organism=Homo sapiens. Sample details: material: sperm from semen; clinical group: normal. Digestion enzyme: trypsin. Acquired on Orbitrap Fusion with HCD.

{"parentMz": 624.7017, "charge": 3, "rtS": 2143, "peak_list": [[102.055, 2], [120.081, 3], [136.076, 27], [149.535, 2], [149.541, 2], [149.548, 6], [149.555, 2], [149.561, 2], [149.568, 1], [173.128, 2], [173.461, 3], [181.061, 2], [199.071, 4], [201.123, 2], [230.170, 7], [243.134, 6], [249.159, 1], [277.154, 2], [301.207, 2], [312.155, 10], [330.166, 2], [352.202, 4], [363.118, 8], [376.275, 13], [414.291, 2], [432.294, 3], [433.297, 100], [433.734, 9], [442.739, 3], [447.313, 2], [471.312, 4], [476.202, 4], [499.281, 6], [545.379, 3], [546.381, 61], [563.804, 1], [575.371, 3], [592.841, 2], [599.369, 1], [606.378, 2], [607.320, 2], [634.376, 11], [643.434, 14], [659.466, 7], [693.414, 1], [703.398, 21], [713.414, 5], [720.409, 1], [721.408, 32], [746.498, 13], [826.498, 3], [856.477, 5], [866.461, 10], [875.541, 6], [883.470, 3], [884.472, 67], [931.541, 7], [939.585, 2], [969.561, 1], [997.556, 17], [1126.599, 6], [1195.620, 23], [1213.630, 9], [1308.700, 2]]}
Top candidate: [TMT6plex]-ALGYSYLESLLGK[TMT6plex] (prob. 0.99)
Mods: a TMT 6/10/11-plex tag on the N-terminus and a TMT 6/10/11-plex tag on K13
Chemical formula: C82[13C]8H144N16[15N]2O24
Calculated mass: 1871.0810 Da
Error: +1.2 ppm
Bond coverage: 12 of 12
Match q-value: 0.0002
Protein's organism: Homo sapiens
Observed mass: 1871.083 Da
Order not shown by the fragments: none
What each peak is: 433.297 is y2; 884.472 is b6; 546.381 is y3; 721.408 is b5; 136.076 is immonium Y; 1195.620 is b9-H2O; 703.398 is b5-H2O; 997.556 is b7; 376.275 is y1; 746.498 is y5; 634.376 is b4; 866.461 is b6-H2O; 312.155 is int. LES-H2O; 1213.630 is b9; 230.170 is tag ion; 659.466 is y4; 1126.599 is b8; 243.134 is int. LE; 875.541 is y6; 856.477 is a6; 471.312 is b3; 102.055 is immonium E; 414.291 is b2; 173.128 is int. SL-CO; 330.166 is int. LES; 201.123 is int. SL; 301.207 is b1; 606.378 is a4; 277.154 is int. YL; 1308.700 is b10-H2O; 969.561 is a7; 249.159 is int. YL-CO; 693.414 is a5
Another precursor seems to contribute: [TMT6plex]-GALQNIIPASTGAAK[TMT6plex] (3+, m/z 624.04): 447.313 is y2; 575.371 is y4; 599.369 is b4; 713.414 is b5; 826.498 is b6; 931.541 is y8; 939.585 is b7